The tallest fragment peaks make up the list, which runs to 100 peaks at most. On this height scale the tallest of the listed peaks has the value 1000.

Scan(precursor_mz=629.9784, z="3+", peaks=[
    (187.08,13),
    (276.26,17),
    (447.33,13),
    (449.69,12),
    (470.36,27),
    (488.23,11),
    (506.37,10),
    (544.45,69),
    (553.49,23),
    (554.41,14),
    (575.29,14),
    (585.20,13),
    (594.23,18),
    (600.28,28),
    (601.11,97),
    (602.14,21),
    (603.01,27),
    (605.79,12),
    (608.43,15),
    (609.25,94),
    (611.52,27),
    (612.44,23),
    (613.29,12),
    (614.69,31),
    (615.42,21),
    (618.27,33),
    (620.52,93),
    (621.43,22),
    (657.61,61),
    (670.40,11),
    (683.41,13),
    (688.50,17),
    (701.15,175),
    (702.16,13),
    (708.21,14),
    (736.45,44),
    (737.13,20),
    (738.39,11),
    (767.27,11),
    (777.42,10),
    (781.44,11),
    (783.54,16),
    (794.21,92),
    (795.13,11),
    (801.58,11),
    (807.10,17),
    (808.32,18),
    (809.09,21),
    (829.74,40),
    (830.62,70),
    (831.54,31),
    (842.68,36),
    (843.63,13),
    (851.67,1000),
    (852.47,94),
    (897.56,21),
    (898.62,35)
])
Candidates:
1) SVDDASLLFNAVAGHDTR: 0.99
PTMs: none | Matched intensity: 56% | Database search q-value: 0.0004 | Observed mass: 1886.913 Da | Order not fixed by the main ion series: S1-V2, F9-R18
Ion assignments:
m/z 544.45: y10++
m/z 657.61: y12++ +LL
m/z 701.15: y13++ +S
m/z 736.45: y14++ +A
m/z 794.21: y15++ +D
m/z 851.67: y16++ +D
m/z 601.11: y11++ or y17+++

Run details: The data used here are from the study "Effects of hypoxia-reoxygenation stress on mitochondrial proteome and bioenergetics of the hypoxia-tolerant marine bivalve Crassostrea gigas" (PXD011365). The sample comes from Magallana gigas. Experimental condition: material: gill mitochondria; extract: phosphoprotein-enriched mitochondrial proteins. Digestion was done with trypsin. Fragment masses are of low resolution, good to about 0.5 m/z.